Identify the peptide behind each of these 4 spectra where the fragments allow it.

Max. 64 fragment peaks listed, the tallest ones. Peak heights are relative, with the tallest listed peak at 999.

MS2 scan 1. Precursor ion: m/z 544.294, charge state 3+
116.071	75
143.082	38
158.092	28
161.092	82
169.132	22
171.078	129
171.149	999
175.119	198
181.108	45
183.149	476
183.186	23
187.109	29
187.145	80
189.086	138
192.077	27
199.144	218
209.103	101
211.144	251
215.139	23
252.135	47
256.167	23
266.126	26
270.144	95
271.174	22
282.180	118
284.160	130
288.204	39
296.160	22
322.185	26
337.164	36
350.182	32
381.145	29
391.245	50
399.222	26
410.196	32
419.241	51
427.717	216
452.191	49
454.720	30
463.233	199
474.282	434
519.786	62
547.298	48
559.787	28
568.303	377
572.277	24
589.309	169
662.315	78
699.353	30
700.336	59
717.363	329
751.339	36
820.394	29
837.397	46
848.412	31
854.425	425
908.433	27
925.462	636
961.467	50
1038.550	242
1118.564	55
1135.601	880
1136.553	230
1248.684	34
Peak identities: none
Best candidate: unassigned

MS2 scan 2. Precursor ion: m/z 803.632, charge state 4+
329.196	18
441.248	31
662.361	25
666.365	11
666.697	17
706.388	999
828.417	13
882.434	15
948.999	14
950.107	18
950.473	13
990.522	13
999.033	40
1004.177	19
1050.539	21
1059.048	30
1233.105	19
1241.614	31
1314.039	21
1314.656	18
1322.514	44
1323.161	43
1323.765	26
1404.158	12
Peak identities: none
Best candidate: unknown

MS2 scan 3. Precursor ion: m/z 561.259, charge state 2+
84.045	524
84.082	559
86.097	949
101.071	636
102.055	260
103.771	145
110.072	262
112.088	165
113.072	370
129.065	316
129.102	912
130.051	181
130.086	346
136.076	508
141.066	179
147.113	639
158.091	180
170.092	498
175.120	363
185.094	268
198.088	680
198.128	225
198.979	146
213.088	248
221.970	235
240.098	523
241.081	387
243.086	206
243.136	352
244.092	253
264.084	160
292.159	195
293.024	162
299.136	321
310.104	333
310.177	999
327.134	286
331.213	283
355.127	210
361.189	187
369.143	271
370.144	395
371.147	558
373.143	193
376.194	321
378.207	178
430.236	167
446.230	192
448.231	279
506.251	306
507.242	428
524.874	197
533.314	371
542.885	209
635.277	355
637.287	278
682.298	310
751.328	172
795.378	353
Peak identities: y1 147.11, y2 310.18, y5 682.30, y6 795.38, b1 141.07, b2 198.09, b3 327.13, y1-H2O 129.10, y1-NH3 130.09, b3-NH3 310.10, a1 113.07, a2 170.09, a3 299.14, Imm-E-H2O 84.05, Imm-K-NH3 84.08, Imm-L/I 86.10, Imm-Q 101.07, Imm-E 102.06, Imm-Y 136.08
Best candidate: (+26)-NGELEQDYK [leaning, 75%]; alternatively something unlisted [doubtful, 25%]

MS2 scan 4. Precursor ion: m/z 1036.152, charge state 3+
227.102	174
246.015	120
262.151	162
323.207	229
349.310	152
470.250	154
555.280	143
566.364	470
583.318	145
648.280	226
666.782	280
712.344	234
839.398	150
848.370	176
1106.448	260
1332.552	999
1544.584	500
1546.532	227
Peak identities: y2 262.15, y8 848.37, y10 1106.45, y12 1332.55, y12²⁺ 666.78
Best candidate: SFPVAAPVLC(cam)IEYIPDPEEEAEGAEESR via the M+2 peak [tentative, 60%]; alternatively something unlisted [tentative, 40%]

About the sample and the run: Taxonomy: Mus musculus. The study asks how phosphorylation of 14-3-3θ at S232 changes its protein interactome in mouse brain. It uses affinity purification-mass spectrometry of 14-3-3θ from cortex of Emx1-Cre conditional knock-in mice carrying the non-phosphorylatable S232A or the phosphomimetic S232D mutation, compared with Cre controls. Samples were run in two batches: males in the first and females in the second. The proteins were cleaved with trypsin. Spectra were acquired by HCD fragmentation; the instrument was LTQ Orbitrap Velos.